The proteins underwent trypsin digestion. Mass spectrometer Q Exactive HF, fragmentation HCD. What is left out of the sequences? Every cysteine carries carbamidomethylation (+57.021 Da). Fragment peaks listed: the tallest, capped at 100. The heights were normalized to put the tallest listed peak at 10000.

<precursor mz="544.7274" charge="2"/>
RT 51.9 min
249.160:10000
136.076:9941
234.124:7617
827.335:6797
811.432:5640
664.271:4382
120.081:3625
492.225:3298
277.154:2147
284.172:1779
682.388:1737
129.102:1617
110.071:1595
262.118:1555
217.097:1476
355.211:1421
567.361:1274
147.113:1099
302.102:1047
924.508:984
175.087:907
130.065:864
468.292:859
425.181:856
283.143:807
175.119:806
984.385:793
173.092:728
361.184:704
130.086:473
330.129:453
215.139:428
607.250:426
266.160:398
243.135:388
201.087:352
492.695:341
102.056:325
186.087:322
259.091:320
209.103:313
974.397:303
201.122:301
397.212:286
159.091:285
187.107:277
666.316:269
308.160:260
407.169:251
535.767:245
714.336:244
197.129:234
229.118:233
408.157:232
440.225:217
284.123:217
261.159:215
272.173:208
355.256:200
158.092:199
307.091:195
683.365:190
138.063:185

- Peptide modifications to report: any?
  No modifications to list.

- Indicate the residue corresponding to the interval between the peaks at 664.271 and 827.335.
  Delta = 163.064; match: tyrosine (Y) (residue mass 163.063).

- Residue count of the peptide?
  Length: 9 residues.

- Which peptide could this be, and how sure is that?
  NFYGDMGER
Confidence: very high, 99%
Alternative assignments: n/a

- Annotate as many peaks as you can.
  m/z 175.119: y1 +R
m/z 361.184: y3 +GE
m/z 492.225: y4 +M
m/z 607.250: y5 +D
m/z 664.271: y6 +G
m/z 827.335: y7 +Y
m/z 974.397: y8 +F
m/z 262.118: b2 +NF
m/z 425.181: b3 +Y
m/z 158.092: y1-17
m/z 407.169: b3-18
m/z 408.157: b3-17
m/z 234.124: a2
m/z 102.056: immonium E
m/z 120.081: immonium F
m/z 136.076: immonium Y
Probably mixed in: YLEDVIAHK, 2+, precursor 544.29. Ions: y1 147.113, b2 277.154, y2 284.172, y3 355.211, y4 468.292, y5 567.361, y6 682.388, y7 811.432, y8 924.508